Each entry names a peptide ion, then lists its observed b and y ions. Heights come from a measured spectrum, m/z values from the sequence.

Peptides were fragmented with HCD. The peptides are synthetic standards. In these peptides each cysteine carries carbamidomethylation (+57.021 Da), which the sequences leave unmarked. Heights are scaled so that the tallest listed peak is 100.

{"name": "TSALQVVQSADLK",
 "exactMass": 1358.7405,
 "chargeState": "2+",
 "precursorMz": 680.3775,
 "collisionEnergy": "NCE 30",
 "mz": [147.113, 189.087, 260.124, 260.197, 373.208, 375.224, 446.261, 494.277, 501.267, 533.293, 550.819, 600.335, 661.352, 699.404, 760.420, 859.488, 914.494, 987.547, 1100.631, 1171.668],
 "ab": [10, 14, 68, 19, 21, 12, 8, 3, 10, 35, 2, 13, 35, 1, 96, 100, 1, 79, 26, 15],
 "annotation": ["y1", "b2", "b3", "y2", "b4", "y3", "y4", "y9^2+", "b5", "y5", "y10^2+", "b6", "y6", "b7", "y7", "y8", "b9", "y9", "y10", "y11"]}

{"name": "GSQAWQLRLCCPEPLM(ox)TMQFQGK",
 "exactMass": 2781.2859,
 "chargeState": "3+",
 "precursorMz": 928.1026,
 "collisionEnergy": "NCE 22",
 "mz": [204.134, 344.156, 479.261, 520.785, 530.236, 598.794, 600.801, 607.320, 658.294, 680.816, 711.841, 771.378, 791.857, 793.864, 839.408, 842.390, 871.872, 898.932, 972.450, 986.443, 1006.465, 1040.564, 1063.007, 1088.494, 1127.036, 1196.580, 1200.594, 1220.076, 1255.594, 1290.087, 1360.625, 1422.676, 1586.720],
 "ab": [13, 22, 10, 7, 11, 100, 12, 12, 12, 35, 63, 10, 36, 84, 12, 13, 12, 9, 17, 13, 18, 18, 29, 6, 24, 66, 27, 34, 17, 11, 29, 21, 27],
 "annotation": ["y2", "b4", "y4", "b9^2+", "b5", "y10^2+", "b10^2+", "y5", "b6", "b11^2+", "y12^2+", "b7", "y13^2+", "b13^2+", "y7", "b14^2+", "y14^2+", "b15^2+", "b16^2+", "y8", "y16^2+", "b9", "y17^2+", "b18^2+", "y18^2+", "y10", "b10", "y19^2+", "y20^2+", "b21^2+", "b11", "y12", "b13"]}

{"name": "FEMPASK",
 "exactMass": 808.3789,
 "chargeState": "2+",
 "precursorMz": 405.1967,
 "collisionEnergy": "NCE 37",
 "mz": [147.113, 201.621, 234.145, 277.118, 305.182, 402.235, 533.275, 662.318],
 "ab": [13, 3, 70, 30, 26, 100, 21, 4],
 "annotation": ["y1", "y4^2+", "y2", "b2", "y3", "y4", "y5", "y6"]}

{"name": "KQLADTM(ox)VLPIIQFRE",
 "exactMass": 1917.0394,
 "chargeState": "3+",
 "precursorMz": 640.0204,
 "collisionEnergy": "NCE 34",
 "mz": [148.060, 226.119, 257.161, 304.162, 329.182, 370.245, 402.700, 441.282, 451.230, 451.758, 556.309, 579.289, 631.352, 657.357, 692.373, 804.392, 902.509, 1015.594, 1016.544, 1114.662],
 "ab": [34, 1, 1, 2, 2, 4, 13, 2, 5, 20, 4, 9, 2, 8, 21, 29, 100, 3, 6, 1],
 "annotation": ["y1", "y3^2+", "b2", "y2", "b6^2+", "b3", "b7^2+", "b4", "y3", "y7^2+", "b5", "y4", "y10^2+", "b6", "y5", "b7", "y7", "y8", "b9", "y9"]}

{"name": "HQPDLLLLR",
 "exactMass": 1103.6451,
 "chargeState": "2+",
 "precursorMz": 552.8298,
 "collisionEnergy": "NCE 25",
 "mz": [175.119, 266.125, 288.203, 371.745, 401.287, 409.232, 420.271, 478.204, 484.300, 514.371, 591.289, 627.455, 704.373, 742.482, 817.457, 839.535, 930.541, 967.594],
 "ab": [3, 79, 2, 1, 3, 1, 1, 1, 6, 2, 1, 5, 1, 1, 1, 100, 1, 9],
 "annotation": ["y1", "b2", "y2", "y6^2+", "y3", "b7^2+", "y7^2+", "b4", "y8^2+", "y4", "b5", "y5", "b6", "y6", "b7", "y7", "b8", "y8"]}

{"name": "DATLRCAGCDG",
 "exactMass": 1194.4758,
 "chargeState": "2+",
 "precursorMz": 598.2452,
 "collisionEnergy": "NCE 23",
 "mz": [187.071, 191.066, 288.119, 351.097, 394.690, 401.203, 408.118, 423.200, 454.689, 479.155, 503.216, 505.213, 540.732, 557.304, 560.729, 639.186, 717.335, 788.372, 795.287, 845.393, 908.371, 1005.424, 1009.419],
 "ab": [34, 64, 41, 39, 4, 5, 54, 10, 4, 14, 56, 71, 4, 43, 84, 23, 20, 100, 56, 58, 35, 57, 24],
 "annotation": ["b2", "y2", "b3", "y3", "b7^2+", "b4", "y4", "b8^2+", "y8^2+", "y5", "b9^2+", "y9^2+", "y10^2+", "b5", "b10^2+", "y6", "b6", "b7", "y7", "b8", "y8", "b9", "y9"]}

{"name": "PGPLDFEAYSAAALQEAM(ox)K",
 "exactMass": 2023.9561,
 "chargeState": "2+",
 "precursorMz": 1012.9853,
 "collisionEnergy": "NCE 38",
 "mz": [147.113, 155.081, 252.134, 294.148, 365.185, 365.218, 480.245, 622.286, 627.314, 756.356, 806.408, 827.393, 887.422, 990.457, 1077.489, 1148.526, 1219.563, 1290.600],
 "ab": [29, 95, 37, 60, 21, 60, 100, 22, 11, 32, 13, 25, 7, 12, 9, 11, 11, 13],
 "annotation": ["y1", "b2", "b3", "y2", "y3", "b4", "b5", "y5", "b6", "b7", "y7", "b8", "y16^2+", "b9", "b10", "b11", "b12", "b13"]}

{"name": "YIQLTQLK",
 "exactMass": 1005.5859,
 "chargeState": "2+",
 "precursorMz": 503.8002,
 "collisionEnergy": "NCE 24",
 "mz": [147.113, 245.155, 260.197, 277.155, 365.727, 388.255, 405.213, 422.269, 489.303, 518.297, 602.387, 619.345, 730.446, 747.404, 843.530, 860.488],
 "ab": [4, 1, 4, 39, 11, 3, 16, 8, 17, 2, 31, 1, 100, 1, 7, 1],
 "annotation": ["y1", "y4^2+", "y2", "b2", "y6^2+", "y3", "b3", "y7^2+", "y4", "b4", "y5", "b5", "y6", "b6", "y7", "b7"]}